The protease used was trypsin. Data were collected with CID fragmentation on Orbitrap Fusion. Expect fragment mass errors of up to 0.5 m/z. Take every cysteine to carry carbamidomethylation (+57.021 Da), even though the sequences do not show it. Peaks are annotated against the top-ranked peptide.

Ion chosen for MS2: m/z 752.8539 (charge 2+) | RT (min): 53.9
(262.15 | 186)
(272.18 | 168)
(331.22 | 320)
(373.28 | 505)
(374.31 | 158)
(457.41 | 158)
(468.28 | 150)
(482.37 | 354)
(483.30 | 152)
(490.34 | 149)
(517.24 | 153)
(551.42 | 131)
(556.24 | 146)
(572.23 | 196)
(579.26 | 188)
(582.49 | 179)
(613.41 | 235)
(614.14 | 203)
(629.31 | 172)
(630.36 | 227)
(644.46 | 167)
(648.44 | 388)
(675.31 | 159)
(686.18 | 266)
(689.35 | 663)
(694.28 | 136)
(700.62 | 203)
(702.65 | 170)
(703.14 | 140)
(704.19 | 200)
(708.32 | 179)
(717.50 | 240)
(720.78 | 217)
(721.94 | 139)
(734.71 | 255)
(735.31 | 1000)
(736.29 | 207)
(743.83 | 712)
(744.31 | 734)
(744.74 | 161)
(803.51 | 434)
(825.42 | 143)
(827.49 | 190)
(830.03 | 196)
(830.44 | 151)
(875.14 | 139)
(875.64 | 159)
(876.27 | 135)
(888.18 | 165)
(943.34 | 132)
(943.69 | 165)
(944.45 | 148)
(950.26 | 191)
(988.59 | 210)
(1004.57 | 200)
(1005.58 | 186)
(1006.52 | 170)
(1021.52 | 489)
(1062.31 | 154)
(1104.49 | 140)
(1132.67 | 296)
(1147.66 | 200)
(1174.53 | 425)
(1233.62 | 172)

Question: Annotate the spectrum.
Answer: 272.18 (y2) | 331.22 (b3) | 373.28 (y3) | 374.31 (y3 iso1) | 517.24 (b5) | 630.36 (b6) | 717.50 (b7) | 744.31 (precursor-H2O 2+) | 875.64 (y9) | 988.59 (y10) | 1004.57 (b10) | 1132.67 (b12) | 1174.53 (y12) | 1233.62 (b13)

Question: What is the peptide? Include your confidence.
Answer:
1. CAVGELSDTAGATPR	firm

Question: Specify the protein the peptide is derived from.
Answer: S1 motif domain-containing protein (AB1Y20_000210, A0AB34K8C1), residues 810 to 824.